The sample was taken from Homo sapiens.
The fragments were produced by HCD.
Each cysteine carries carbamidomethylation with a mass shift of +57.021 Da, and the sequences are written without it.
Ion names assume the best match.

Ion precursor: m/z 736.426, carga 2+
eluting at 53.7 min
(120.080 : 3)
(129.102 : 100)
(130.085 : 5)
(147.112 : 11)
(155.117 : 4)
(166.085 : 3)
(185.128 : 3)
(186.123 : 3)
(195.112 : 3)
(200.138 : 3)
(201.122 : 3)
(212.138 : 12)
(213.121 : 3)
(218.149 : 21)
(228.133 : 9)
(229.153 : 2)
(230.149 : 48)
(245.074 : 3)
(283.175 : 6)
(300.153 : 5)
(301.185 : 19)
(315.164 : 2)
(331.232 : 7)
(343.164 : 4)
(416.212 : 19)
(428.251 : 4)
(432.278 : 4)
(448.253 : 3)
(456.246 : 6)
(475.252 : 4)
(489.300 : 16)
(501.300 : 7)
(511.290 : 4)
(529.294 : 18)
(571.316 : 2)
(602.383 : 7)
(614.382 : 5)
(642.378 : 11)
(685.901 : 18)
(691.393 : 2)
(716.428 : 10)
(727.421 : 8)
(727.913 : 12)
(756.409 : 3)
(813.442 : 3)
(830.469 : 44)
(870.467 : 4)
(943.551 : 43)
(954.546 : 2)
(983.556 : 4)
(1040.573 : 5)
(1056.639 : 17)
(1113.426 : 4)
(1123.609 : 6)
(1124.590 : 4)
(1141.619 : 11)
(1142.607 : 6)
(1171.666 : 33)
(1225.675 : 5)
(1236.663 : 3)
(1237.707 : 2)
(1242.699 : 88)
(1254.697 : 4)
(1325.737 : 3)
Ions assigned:
* 147.112 = y1
* 218.149 = y2
* 331.232 = y3
* 432.278 = y4
* 489.300 = y5
* 602.383 = y6
* 716.428 = y7
* 830.469 = y8
* 943.551 = y9
* 1056.639 = y10
* 1171.666 = y11
* 1242.699 = y12
* 685.901 = y13²⁺
* 230.149 = b2
* 301.185 = b3
* 416.212 = b4
* 529.294 = b5
* 642.378 = b6
* 870.467 = b8
* 983.556 = b9
* 1040.573 = b10
* 1141.619 = b11
* 571.316 = b11²⁺
* 1254.697 = b12
* 1325.737 = b13
* 129.102 = y1-H2O
* 130.085 = y1-NH3
* 200.138 = y2-H2O
* 201.122 = y2-NH3
* 813.442 = y8-NH3
* 1225.675 = y12-NH3
* 212.138 = b2-H2O
* 213.121 = b2-NH3
* 283.175 = b3-H2O
* 511.290 = b5-H2O
* 1123.609 = b11-H2O
* 1124.590 = b11-NH3
* 501.300 = a5
* 614.382 = a6
* 727.421 = p-H2O²⁺
* 727.913 = p-NH3²⁺
* 185.128 = internal IA
* 228.133 = internal IN
* 300.153 = internal ADL
* 315.164 = internal KAD
* 428.251 = internal KADL
* 456.246 = internal DLIN
Assignment: TKADLINNLGTIAK (near certain, 99%)
Mods: none
Chemical formula: C64H114N18O21
Matched intensity: 93%
Bonds covered: 13 of 13
Order not fixed by the main ion series: none